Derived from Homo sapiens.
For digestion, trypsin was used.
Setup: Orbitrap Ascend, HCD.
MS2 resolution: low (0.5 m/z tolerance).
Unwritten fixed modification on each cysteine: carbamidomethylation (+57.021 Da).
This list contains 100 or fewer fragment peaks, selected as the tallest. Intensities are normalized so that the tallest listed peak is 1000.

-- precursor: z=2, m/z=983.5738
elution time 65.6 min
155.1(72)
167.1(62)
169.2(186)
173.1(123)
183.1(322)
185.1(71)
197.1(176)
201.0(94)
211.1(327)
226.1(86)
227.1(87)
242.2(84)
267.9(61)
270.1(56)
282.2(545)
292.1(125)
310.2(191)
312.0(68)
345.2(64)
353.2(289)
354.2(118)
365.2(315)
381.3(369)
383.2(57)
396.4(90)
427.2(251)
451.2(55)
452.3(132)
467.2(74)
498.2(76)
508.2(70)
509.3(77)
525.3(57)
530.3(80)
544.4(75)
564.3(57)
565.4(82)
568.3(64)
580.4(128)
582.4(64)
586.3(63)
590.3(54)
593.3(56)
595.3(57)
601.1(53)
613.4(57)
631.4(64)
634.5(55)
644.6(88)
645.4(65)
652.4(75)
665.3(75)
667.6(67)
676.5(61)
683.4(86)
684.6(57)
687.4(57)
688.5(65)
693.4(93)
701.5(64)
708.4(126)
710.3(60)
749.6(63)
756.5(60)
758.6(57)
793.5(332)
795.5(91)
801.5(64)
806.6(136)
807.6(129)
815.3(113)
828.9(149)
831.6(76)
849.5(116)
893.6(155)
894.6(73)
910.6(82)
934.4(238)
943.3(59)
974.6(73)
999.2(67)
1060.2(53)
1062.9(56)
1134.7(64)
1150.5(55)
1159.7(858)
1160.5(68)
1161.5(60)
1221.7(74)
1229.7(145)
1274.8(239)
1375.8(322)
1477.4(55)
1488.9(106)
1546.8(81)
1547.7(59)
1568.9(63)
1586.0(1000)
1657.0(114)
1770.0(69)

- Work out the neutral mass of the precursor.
  With 1.00728 as the proton mass, (m/z − 1.00728) × 2 = 1965.133 Da.

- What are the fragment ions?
  155.1 = y1 +K[+8.0142], 365.2 = y3 +PL, 452.3 = y4 +S, 565.4 = y5 +L, 693.4 = y6 +Q, 806.6 = y7 +L, 1159.7 = y10 +PQQ, 580.4 = y10++, 1274.8 = y11 +D, 1375.8 = y12 +T, 688.5 = y12++, 1488.9 = y13 +I, 1586.0 = y14 +P, 793.5 = y14++, 1657.0 = y15 +A, 828.9 = y15++, 1770.0 = y16 +L, 197.1 = b2 +VP, 310.2 = b3 +L, 381.3 = b4 +A, 676.5 = y6-NH3, 1568.9 = y14-NH3, 292.1 = b3-H2O, 169.2 = a2, 282.2 = a3, 974.6 = parent-H2O++

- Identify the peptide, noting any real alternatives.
  VPLAPITDPQQLQLSPLK[+8.0142]
Match probability: 0.99
Next best: none in contention